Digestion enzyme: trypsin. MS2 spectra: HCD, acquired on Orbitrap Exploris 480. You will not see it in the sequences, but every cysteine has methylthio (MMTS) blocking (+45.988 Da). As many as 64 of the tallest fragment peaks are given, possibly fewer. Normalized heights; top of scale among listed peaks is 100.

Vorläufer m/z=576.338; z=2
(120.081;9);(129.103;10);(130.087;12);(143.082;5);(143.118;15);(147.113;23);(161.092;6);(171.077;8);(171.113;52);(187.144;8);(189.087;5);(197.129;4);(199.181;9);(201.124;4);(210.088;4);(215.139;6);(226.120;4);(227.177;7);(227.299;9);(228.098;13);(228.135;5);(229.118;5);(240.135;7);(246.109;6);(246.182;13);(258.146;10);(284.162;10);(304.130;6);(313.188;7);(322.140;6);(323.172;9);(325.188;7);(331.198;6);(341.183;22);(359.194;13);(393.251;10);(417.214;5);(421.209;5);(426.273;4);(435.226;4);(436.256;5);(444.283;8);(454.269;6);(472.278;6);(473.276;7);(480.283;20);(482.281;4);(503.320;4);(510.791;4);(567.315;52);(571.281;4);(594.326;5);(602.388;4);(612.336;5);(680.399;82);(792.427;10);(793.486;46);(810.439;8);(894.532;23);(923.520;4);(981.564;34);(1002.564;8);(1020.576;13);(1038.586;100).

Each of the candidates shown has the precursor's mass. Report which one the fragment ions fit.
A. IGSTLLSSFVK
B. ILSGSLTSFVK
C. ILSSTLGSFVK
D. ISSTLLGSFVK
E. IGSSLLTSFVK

The peptide is IGSTLLSSFVK (A). Ion matches (b and y): 15 for A, 6 for B, 6 for C, 6 for D and 9 for E.

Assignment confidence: confident, 99%
Fragment assignments:
147.113  y1 +K
246.182  y2 +V
393.251  y3 +F
480.283  y4 +S
567.315  y5 +S
284.162  y5^2+
680.399  y6 +L
793.486  y7 +L
894.532  y8 +T
981.564  y9 +S
1038.586  y10 +G
171.113  b2 +IG
258.146  b3 +S
359.194  b4 +T
472.278  b5 +L
129.103  y1-H2O
130.087  y1-NH3
482.281  y9-H2O^2+
1020.576  y10-H2O
510.791  y10-H2O^2+
240.135  b3-H2O
341.183  b4-H2O
454.269  b5-H2O
143.118  a2
331.198  a4
444.283  a5
161.092  internal-ST-CO
171.077  internal-ST-H2O
187.144  internal-TL-CO
189.087  internal-ST
197.129  internal-TL-H2O
199.181  internal-LL-CO
201.124  internal-LS
215.139  internal-TL
227.177  internal-LL
228.098  internal-GST-H2O
246.109  internal-GST
304.130  internal-SSF-H2O
322.140  internal-SSF
421.209  internal-SSFV
435.226  internal-LSSF
120.081  F immonium